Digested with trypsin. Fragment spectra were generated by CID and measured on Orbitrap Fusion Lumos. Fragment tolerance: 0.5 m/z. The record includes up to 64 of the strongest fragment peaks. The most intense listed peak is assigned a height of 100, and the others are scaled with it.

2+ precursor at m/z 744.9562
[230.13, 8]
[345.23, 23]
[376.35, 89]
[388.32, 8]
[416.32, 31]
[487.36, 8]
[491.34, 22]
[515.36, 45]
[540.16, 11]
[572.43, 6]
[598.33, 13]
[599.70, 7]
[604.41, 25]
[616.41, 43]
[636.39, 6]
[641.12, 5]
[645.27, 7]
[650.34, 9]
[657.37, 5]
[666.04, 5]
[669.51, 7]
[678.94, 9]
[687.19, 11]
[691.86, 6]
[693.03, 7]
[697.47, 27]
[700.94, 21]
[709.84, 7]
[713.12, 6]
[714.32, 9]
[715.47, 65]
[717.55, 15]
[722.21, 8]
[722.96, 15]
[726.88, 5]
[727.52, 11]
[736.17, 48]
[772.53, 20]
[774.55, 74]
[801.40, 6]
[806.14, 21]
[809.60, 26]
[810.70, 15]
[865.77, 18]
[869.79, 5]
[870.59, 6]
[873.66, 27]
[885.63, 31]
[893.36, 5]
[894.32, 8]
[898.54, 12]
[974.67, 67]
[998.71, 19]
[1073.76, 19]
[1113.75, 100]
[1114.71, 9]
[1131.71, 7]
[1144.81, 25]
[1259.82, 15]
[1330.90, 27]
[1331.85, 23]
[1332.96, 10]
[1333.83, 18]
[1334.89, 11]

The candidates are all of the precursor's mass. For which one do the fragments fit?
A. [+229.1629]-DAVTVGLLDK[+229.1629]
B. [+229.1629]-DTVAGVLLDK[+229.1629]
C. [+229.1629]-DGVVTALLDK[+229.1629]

Option A. Looking at matched b and y ions, we get 20 for A, 13 for B and 12 for C.

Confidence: 99%
Peak assignments: 345.23 b1, 376.35 y1, 388.32 a2, 416.32 b2, 487.36 a3, 491.34 y2, 515.36 b3, 598.33 b4-H2O, 604.41 y3, 616.41 b4, 697.47 b5-H2O, 715.47 b5, 717.55 y4, 736.17 precursor-H2O++, 772.53 b6, 774.55 y5, 873.66 y6, 885.63 b7, 974.67 y7, 998.71 b8, 1073.76 y8, 1113.75 b9, 1114.71 b9 M+1, 1144.81 y9